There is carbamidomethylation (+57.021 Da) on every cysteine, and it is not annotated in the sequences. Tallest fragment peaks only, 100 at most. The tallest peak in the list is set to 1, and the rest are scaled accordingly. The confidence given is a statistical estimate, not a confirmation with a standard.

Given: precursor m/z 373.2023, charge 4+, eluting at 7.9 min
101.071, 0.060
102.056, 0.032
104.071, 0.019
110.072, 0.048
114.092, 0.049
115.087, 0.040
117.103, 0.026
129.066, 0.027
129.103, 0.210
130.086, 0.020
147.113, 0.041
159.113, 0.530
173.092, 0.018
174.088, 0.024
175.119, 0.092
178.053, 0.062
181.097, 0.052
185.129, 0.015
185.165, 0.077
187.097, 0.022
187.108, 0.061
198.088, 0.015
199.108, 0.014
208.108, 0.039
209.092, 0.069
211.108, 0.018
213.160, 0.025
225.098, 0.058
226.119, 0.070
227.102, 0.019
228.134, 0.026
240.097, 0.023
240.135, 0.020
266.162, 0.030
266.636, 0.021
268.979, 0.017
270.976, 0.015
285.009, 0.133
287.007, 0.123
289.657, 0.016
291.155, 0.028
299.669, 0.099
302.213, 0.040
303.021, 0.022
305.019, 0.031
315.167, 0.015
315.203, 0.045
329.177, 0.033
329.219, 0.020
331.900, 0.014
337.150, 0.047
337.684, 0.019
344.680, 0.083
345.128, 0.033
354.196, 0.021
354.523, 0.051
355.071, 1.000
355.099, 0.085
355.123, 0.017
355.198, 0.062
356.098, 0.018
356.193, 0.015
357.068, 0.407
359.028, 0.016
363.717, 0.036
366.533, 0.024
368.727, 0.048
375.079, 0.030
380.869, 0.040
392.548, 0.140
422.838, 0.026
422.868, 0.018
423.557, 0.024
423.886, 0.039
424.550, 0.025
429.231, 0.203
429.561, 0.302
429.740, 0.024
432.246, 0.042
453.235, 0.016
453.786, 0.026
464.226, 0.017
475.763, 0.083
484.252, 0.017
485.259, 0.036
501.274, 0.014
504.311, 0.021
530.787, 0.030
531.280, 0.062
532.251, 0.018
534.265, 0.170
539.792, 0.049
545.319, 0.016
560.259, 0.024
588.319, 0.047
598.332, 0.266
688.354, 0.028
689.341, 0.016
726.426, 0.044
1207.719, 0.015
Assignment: SVQPQSHKPQPTR (99%)
Mods: none
Share of listed intensity explained: 27%
Bonds covered: 9 of 12
Protein match: La-related protein 1 (LARP1, Q6PKG0)
Protein positions: 186-198
Neutral mass: 1488.780 Da
Order not shown by the fragments: S1-V2, Q10-T12
Interpreted peaks:
175.119 y1
501.274 y4
598.332 y5
299.669 y5++
726.426 y6
363.717 y6++
432.246 y7++
475.763 y8++
539.792 y9++
588.319 y10++
392.548 y10+++
187.108 b2
315.167 b3
356.193 y3-NH3
484.252 y4-NH3
291.155 y5-NH3++
530.787 y9-H2O++
531.280 y9-NH3++
159.113 a2
101.071 imm. Q
110.072 imm. H

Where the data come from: The sample derives from Homo sapiens. Sample details: strain: NB4; material: cells; extract: neutravidin pulldown of biotinylated proteins; method: BioID, label-free DDA, Q Exactive HF-X. The peptides result from digestion with trypsin. Fragmentation mode: HCD.